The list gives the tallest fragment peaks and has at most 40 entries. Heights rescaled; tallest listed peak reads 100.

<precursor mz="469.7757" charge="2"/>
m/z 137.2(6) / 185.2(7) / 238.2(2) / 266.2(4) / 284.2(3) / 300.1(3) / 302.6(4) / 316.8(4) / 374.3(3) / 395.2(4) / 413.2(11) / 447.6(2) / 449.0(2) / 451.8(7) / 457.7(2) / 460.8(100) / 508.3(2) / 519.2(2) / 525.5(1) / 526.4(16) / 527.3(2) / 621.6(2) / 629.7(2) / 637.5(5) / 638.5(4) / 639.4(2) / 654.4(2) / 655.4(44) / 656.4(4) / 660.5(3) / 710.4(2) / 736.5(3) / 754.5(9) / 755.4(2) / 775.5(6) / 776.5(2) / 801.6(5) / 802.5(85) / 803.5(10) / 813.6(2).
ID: K(+8)FEIIDR(+10)
Estimated probability: 0.99
Alternative assignments: none
Modifications: a heavy SILAC label on K1 and a heavy SILAC label on R7
Molecular formula: C30[13C]12H69N5[15N]6O12
Precursor mass error: +1.8 ppm
Explained intensity: 80%
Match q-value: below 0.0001
Protein's organism: Staphylococcus aureus
Residues whose order the peaks leave open: E3-I5
Identified fragments:
m/z 137.2(6) = ? / 185.2(7) = y1 / 238.2(2) = ? / 266.2(4) = b2-H2O / 284.2(3) = b2 / 300.1(3) = y2 / 302.6(4) = ? / 316.8(4) = ? / 374.3(3) = ? / 395.2(4) = ? / 413.2(11) = y3 or b3 / 447.6(2) = ? / 449.0(2) = ? / 451.8(7) = ? / 457.7(2) = ? / 460.8(100) = p-H2O^2 / 508.3(2) = ? / 519.2(2) = ? / 525.5(1) = ? / 526.4(16) = y4 or b4 / 527.3(2) = ? / 621.6(2) = ? / 629.7(2) = ? / 637.5(5) = y5-H2O / 638.5(4) = ? / 639.4(2) = ? / 654.4(2) = ? / 655.4(44) = y5 / 656.4(4) = y5 M+1 / 660.5(3) = ? / 710.4(2) = ? / 736.5(3) = b6-H2O / 754.5(9) = b6 / 755.4(2) = b6 M+1 / 775.5(6) = ? / 776.5(2) = ? / 801.6(5) = ? / 802.5(85) = y6 / 803.5(10) = y6 M+1 / 813.6(2) = ?.

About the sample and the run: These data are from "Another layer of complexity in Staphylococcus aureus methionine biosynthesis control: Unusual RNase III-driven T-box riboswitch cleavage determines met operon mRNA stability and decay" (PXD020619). The sample was sourced from Staphylococcus aureus subsp. aureus str. Newman. The proteins underwent trypsin digestion. Fragmentation = CID. Fragments were measured at unit resolution, so match them within 0.5 m/z.